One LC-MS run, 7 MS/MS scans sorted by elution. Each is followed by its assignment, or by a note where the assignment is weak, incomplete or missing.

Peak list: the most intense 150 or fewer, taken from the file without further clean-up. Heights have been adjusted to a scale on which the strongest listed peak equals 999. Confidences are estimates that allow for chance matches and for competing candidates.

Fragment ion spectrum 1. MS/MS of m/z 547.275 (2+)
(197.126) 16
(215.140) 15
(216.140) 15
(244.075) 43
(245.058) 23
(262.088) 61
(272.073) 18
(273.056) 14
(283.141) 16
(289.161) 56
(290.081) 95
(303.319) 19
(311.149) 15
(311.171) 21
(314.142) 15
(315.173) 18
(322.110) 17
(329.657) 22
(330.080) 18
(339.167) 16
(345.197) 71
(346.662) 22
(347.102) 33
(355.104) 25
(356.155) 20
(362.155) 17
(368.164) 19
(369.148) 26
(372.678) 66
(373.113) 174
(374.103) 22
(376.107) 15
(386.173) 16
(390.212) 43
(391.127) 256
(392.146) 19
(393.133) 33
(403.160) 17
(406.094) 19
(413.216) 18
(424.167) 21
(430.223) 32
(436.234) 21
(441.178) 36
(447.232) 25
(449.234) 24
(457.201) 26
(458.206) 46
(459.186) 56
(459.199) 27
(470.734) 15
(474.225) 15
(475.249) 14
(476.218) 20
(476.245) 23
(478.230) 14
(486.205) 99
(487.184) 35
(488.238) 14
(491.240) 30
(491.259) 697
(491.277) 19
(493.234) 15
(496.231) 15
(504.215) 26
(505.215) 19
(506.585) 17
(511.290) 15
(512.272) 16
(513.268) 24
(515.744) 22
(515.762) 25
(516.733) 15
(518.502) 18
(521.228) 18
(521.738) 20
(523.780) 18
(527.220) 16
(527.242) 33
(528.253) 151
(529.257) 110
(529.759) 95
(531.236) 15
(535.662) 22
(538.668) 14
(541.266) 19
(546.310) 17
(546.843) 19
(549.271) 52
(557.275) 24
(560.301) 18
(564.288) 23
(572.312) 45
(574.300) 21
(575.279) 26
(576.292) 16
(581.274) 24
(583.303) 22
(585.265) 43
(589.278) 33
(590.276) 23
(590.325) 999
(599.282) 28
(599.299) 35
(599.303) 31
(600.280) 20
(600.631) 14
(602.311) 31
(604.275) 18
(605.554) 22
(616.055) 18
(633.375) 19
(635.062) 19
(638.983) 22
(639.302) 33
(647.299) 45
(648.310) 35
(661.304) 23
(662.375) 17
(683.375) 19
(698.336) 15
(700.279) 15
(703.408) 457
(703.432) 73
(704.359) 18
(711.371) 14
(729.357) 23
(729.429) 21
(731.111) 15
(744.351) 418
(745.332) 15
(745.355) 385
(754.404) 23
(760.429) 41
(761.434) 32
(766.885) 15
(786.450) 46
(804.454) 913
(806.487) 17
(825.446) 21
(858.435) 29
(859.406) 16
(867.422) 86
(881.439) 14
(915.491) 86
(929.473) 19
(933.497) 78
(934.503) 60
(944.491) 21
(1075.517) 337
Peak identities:
289.161 → y2 +NR
390.212 → y3 +T
491.259 → y4 +T
590.325 → y5 +V
703.408 → y6 +L
804.454 → y7 +T
933.497 → y8 +E
290.081 → b2 +C[+57.0215]E
391.127 → b3 +T
504.215 → b4 +L
474.225 → y4-NH3
572.312 → y5-H2O
786.450 → y7-H2O
915.491 → y8-H2O
272.073 → b2-H2O
373.113 → b3-H2O
486.205 → b4-H2O
585.265 → b5-H2O
262.088 → a2
476.218 → a4
215.140 → int TL
934.503 → y8 M+1
Candidate sequences:
- C[+57.0215]ETLVTTNR | 90%
Bond coverage: 7 of 8 | Protein's organism: Caulobacter vibrioides | Precursor neutral mass: 1092.535 Da

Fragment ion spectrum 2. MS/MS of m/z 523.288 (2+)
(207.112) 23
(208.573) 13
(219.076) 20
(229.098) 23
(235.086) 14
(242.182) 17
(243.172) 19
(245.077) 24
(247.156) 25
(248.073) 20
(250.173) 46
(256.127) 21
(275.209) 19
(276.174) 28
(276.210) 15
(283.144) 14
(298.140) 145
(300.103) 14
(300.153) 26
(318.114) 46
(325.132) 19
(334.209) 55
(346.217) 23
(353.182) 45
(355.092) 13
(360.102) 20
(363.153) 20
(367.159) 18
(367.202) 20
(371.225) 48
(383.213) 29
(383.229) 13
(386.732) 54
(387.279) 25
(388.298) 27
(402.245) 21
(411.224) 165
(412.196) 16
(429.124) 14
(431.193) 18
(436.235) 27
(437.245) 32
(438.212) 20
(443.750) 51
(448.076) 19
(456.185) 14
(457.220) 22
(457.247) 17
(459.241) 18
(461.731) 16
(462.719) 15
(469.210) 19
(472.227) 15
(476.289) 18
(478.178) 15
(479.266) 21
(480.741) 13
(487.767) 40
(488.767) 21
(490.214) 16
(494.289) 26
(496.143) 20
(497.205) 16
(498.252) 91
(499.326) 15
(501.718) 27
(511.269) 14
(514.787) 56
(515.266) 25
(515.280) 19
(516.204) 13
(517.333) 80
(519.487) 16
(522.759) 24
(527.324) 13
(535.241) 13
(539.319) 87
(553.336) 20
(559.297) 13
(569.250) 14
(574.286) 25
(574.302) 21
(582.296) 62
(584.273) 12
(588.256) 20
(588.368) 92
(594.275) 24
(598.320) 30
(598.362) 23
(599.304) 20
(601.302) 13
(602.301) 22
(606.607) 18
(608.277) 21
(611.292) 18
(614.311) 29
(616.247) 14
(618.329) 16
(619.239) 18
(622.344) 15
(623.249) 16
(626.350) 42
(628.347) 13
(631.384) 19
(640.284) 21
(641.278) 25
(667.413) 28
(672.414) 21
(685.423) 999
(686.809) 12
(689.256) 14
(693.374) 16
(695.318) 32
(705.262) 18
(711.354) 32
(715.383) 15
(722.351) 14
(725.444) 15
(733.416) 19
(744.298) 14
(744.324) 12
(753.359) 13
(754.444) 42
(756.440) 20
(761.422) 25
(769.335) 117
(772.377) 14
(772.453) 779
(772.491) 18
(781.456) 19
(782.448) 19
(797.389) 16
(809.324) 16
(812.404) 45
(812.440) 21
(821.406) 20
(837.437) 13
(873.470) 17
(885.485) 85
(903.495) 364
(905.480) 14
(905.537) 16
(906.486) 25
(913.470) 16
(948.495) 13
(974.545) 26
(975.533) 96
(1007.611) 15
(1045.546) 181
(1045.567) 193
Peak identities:
275.209 → y2 +KK
388.298 → y3 +L
517.333 → y4 +E
588.368 → y5 +A
685.423 → y6 +P
772.453 → y7 +S
386.732 → y7++
903.495 → y8 +M
974.545 → y9 +A
487.767 → y9++
499.326 → y4-H2O
667.413 → y6-H2O
334.209 → y6-H2O++
754.444 → y7-H2O
885.485 → y8-H2O
479.266 → y9-NH3++
640.284 → b7-H2O
753.359 → b8-H2O
1045.567 → parent
256.127 → int SPA
298.140 → int PAE
371.225 → int ELK
411.224 → int PAEL
539.319 → int PAELK
Candidate sequences:
- AAMSPAELKK | 99%
Bond coverage: 8 of 9 | Protein's organism: Caulobacter vibrioides | Precursor neutral mass: 1044.561 Da

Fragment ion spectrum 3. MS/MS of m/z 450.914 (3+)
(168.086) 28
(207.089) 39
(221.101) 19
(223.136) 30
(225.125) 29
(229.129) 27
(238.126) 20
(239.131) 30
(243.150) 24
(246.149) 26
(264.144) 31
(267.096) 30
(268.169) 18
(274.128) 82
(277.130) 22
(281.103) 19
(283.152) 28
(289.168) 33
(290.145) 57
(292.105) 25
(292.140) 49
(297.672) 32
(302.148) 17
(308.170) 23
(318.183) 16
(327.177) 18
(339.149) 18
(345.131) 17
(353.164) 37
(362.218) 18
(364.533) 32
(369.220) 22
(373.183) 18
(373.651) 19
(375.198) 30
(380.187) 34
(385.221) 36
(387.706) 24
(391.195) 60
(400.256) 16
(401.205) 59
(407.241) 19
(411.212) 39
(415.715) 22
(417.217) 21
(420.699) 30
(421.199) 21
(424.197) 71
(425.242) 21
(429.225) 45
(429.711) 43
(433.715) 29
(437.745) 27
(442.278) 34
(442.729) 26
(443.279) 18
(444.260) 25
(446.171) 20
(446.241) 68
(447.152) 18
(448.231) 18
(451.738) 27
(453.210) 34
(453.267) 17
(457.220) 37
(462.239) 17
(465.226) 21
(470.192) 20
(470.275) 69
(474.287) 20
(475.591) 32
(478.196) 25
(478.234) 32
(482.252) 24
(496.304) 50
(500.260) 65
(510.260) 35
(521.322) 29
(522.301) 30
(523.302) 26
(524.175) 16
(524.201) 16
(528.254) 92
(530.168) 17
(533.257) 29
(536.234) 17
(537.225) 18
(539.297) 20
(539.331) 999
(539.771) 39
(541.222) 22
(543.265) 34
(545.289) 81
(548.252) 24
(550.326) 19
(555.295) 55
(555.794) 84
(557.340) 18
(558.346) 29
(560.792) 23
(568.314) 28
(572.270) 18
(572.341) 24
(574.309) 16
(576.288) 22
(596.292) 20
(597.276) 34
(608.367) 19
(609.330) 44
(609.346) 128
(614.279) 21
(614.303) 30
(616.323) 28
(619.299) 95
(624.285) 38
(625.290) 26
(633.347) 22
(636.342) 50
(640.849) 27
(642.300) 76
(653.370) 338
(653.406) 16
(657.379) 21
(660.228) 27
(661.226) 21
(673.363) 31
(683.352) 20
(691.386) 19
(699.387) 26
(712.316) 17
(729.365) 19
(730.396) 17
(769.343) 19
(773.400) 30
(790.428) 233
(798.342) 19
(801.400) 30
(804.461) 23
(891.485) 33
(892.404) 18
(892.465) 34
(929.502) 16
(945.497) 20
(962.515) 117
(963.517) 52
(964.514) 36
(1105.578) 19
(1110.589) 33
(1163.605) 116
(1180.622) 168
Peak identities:
442.278 → y4
539.331 → y5 +P
653.370 → y6 +N
790.428 → y7 +H
891.485 → y8 +T
446.241 → y8++
962.515 → y9 +A
555.295 → y10++ +F
1180.622 → y11 +A
1105.578 → b11
229.129 → y2-NH3
425.242 → y4-NH3
521.322 → y5-H2O
522.301 → y5-NH3
636.342 → y6-NH3
318.183 → y6-H2O++
773.400 → y7-NH3
945.497 → y9-NH3
1163.605 → y11-NH3
391.195 → int AFAT
424.197 → int ATHN
457.220 → int FATH
443.279 → y4 M+1
963.517 → y9 M+1
964.514 → y9 M+2
Candidate sequences:
- AVAFATHNPT[-18.0106]LAR | 85%
Bond coverage: 9 of 12 | Protein's organism: Caulobacter vibrioides | Precursor neutral mass: 1349.720 Da

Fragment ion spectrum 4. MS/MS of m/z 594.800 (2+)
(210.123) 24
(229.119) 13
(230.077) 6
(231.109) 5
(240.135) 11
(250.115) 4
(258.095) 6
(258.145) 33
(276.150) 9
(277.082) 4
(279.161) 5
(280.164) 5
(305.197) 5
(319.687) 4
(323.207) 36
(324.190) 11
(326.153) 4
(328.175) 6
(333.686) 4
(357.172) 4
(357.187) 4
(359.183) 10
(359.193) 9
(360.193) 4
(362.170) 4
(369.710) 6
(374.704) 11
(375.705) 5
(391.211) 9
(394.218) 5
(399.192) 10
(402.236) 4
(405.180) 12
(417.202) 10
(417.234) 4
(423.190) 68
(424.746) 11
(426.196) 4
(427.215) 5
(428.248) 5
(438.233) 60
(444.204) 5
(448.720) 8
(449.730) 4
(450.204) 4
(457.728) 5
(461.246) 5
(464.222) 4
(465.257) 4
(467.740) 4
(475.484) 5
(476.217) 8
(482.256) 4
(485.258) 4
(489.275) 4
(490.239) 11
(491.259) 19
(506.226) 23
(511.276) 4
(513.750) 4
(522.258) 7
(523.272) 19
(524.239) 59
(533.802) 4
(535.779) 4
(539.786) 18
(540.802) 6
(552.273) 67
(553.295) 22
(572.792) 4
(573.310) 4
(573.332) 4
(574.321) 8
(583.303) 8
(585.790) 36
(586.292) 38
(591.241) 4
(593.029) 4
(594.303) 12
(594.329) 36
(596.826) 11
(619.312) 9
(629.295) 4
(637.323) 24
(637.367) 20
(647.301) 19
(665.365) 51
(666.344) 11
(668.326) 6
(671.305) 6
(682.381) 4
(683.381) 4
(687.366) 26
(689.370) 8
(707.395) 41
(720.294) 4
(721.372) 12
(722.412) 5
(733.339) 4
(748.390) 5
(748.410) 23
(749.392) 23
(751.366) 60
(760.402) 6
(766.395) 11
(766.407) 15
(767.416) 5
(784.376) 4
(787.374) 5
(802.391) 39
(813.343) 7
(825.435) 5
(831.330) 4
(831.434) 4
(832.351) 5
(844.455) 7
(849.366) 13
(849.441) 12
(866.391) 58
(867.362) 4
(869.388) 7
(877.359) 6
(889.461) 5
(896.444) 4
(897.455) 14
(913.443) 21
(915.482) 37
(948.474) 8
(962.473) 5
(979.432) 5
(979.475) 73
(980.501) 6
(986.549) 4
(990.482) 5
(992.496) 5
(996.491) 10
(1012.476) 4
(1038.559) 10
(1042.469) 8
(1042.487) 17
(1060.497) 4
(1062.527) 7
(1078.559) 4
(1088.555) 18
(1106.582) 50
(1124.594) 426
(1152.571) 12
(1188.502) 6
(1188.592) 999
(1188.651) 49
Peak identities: none made
Candidate sequences: no reliable match
Precursor neutral mass: 1187.585 Da

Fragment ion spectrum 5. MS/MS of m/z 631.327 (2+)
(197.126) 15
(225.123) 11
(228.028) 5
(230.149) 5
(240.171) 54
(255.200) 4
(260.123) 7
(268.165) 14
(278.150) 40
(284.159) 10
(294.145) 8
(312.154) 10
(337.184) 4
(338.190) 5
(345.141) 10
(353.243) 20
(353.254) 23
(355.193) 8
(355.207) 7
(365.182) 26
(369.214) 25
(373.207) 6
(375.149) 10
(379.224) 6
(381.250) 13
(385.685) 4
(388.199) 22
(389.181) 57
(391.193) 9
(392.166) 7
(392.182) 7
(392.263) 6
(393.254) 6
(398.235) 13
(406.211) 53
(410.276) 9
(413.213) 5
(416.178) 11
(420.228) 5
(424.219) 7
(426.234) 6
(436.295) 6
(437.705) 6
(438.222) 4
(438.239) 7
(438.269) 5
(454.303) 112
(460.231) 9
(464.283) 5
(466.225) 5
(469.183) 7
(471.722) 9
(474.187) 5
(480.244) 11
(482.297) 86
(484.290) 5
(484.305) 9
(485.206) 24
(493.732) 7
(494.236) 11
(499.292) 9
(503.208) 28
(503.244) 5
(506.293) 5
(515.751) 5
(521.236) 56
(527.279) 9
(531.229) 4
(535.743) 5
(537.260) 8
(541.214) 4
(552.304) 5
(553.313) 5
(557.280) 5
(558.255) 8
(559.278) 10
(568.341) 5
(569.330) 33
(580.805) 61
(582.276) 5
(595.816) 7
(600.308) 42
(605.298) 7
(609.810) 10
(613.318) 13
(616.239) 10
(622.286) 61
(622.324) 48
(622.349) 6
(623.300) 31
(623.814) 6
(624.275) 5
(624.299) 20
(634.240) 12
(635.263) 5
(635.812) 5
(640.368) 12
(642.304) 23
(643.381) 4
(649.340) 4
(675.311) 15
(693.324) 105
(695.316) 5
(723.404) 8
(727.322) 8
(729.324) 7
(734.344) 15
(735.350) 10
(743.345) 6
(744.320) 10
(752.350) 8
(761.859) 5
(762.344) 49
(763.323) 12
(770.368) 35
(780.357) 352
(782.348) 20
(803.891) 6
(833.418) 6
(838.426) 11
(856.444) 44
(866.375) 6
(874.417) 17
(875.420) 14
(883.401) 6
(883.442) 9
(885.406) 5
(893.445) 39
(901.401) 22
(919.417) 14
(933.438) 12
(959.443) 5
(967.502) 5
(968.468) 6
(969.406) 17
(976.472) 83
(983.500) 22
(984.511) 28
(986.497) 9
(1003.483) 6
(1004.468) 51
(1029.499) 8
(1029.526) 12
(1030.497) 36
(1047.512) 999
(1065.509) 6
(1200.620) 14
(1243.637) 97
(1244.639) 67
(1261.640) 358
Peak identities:
278.150 → y2 +MK
406.211 → y3 +Q
521.236 → y4 +D
622.286 → y5 +T
693.324 → y6 +A
780.357 → y7 +S
893.445 → y8 +I
976.472 → y9 +T[-18.0106]
1047.512 → y10 +A
580.805 → y11++ +L
369.214 → b4
482.297 → b5 +I
569.330 → b6 +S
640.368 → b7 +A
856.444 → b9 +TD
984.511 → b10 +Q
388.199 → y3-H2O
389.181 → y3-NH3
675.311 → y6-H2O
762.344 → y7-H2O
763.323 → y7-NH3
438.222 → y8-H2O++
959.443 → y9-NH3
1029.499 → y10-H2O
1030.497 → y10-NH3
515.751 → y10-NH3++
197.126 → b2-H2O
268.165 → b3-H2O
464.283 → b5-H2O
622.349 → b7-H2O
723.404 → b8-H2O
838.426 → b9-H2O
454.303 → a5
622.324 → parent-H2O++
1261.640 → parent
260.123 → int SAT
284.159 → int T[-18.0106]IS
345.141 → int TDQ
373.207 → int ISAT
375.149 → int SATD
381.250 → int LAT[-18.0106]I
416.178 → int ATDQ
Candidate sequences:
- TLAT[-18.0106]ISATDQMK | 90%
Bond coverage: 10 of 11 | Protein's organism: Caulobacter vibrioides | Precursor neutral mass: 1260.639 Da

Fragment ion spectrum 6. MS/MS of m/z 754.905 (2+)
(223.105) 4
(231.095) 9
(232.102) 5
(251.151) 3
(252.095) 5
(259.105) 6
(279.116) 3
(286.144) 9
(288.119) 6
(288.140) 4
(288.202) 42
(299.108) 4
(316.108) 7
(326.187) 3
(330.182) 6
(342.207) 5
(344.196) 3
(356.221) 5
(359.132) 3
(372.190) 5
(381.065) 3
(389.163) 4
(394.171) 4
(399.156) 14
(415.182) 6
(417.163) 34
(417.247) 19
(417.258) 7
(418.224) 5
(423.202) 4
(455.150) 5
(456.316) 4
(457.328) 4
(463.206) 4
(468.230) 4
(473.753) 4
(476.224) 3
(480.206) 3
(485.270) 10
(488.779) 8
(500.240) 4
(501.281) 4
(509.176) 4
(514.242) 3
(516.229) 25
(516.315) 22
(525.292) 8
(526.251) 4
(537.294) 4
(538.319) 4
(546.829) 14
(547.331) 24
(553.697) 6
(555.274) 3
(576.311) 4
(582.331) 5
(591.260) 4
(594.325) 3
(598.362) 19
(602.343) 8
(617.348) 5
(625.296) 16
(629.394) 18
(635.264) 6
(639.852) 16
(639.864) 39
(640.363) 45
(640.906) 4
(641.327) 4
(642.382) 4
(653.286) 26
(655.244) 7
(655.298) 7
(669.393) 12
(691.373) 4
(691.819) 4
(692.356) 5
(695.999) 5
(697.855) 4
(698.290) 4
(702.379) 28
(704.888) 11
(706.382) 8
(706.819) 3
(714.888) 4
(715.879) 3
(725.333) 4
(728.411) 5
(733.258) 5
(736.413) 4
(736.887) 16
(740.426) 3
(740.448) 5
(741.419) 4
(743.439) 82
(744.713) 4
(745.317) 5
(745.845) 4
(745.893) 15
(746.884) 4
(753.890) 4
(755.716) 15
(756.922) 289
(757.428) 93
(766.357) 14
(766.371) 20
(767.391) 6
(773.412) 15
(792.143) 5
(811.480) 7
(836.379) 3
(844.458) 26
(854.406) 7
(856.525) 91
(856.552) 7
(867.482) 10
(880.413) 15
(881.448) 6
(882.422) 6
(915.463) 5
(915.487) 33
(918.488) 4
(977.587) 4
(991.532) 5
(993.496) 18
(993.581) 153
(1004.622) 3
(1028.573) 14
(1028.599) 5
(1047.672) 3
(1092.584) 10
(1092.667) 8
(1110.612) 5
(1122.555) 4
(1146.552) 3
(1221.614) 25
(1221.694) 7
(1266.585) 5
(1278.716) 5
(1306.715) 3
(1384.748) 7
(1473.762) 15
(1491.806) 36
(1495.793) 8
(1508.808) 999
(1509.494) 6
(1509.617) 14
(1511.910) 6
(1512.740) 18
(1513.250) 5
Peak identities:
288.202 → y2 +IR
417.247 → y3 +E
516.315 → y4 +V
629.394 → y5 +I
743.439 → y6 +N
856.525 → y7 +L
993.581 → y8 +H
546.829 → y9++ +V
1221.694 → y10 +E
1278.716 → y11 +G
639.864 → y11++
231.095 → b2 +TE
288.119 → b3 +G
417.163 → b4 +E
516.229 → b5 +V
653.286 → b6 +H
766.371 → b7 +L
880.413 → b8 +N
993.496 → b9 +I
1221.614 → b11 +VE
488.779 → y8-NH3++
538.319 → y9-NH3++
602.343 → y10-H2O++
389.163 → a4
625.296 → a6
745.893 → parent-H2O++
1508.808 → parent
415.182 → int EGEV
640.363 → y11++ M+1
Candidate sequences:
- TEGEVHLNIVEIR | 99%
Bond coverage: 10 of 12 | Protein's organism: Caulobacter vibrioides | Precursor neutral mass: 1507.795 Da

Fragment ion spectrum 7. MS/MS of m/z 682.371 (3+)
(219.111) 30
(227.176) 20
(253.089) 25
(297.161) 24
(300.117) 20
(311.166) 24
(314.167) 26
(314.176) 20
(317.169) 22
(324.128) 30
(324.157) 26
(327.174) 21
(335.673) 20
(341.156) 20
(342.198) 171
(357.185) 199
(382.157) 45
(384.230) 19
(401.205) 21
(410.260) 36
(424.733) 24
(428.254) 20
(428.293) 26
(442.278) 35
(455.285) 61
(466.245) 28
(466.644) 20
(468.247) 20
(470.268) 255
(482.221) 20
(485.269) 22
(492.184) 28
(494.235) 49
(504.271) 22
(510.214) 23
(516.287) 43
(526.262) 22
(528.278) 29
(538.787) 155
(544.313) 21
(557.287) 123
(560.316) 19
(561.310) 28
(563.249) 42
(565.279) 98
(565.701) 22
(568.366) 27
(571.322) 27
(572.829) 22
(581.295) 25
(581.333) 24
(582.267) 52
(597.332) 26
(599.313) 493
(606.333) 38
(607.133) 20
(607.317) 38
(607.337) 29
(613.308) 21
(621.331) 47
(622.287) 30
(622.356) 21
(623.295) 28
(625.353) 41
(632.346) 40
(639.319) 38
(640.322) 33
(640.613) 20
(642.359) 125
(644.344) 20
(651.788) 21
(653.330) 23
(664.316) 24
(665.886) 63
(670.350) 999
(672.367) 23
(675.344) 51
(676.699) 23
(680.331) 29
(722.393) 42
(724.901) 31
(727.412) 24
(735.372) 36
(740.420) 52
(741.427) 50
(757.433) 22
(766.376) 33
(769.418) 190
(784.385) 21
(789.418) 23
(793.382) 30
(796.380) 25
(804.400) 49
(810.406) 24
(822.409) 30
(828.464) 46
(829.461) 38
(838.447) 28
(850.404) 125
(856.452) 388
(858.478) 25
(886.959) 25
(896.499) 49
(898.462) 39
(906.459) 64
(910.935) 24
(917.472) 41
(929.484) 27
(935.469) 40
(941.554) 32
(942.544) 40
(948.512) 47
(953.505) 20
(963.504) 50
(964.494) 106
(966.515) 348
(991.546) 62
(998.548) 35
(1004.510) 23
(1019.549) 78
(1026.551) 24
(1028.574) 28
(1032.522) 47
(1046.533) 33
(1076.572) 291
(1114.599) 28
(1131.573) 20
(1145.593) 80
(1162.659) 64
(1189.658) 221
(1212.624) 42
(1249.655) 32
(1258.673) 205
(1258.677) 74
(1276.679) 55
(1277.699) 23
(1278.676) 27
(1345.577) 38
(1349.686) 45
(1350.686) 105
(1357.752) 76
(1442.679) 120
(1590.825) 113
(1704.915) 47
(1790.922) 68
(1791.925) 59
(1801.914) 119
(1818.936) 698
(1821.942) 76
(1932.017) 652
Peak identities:
357.185 → y3 +AE[-18.0106]R
470.268 → y4 +I
599.313 → y5 +E
670.350 → y6 +A
335.673 → y6++
769.418 → y7 +V
856.452 → y8 +S
485.269 → y9++ +L
1026.551 → y10 +G
1212.624 → y12 +DA
1349.686 → y13 +H
675.344 → y13++
1590.825 → y15 +IQ
1818.936 → y17 +DL
1932.017 → y18 +L
966.515 → y18++
227.176 → b2 +IL
342.198 → b3 +D
455.285 → b4 +L
568.366 → b5 +I
948.512 → b8 +QHD
1019.549 → b9 +A
1076.572 → b10 +G
538.787 → b10++
1189.658 → b11 +L
1276.679 → b12 +S
581.295 → y5-H2O
653.330 → y6-NH3
838.447 → y8-H2O
1801.914 → y17-NH3
466.245 → b8-NH3++
1258.677 → b12-H2O
1357.752 → b13-H2O
676.699 → parent-NH3+++
324.128 → int HDA
494.235 → int IQHD
Candidate sequences:
- ILDLIQHDAGLSVAEIAE[-18.0106]R | 85%
Bond coverage: 16 of 18 | Protein's organism: Caulobacter vibrioides | Precursor neutral mass: 2044.091 Da

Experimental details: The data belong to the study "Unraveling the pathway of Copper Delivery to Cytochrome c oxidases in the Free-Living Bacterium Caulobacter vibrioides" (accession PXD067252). In terms of species, the sample is from Caulobacter vibrioides NA1000. Conditions of this sample: strain: NA1000; material: whole cells. Digestion: trypsin. Acquisition instrument: timsTOF Pro.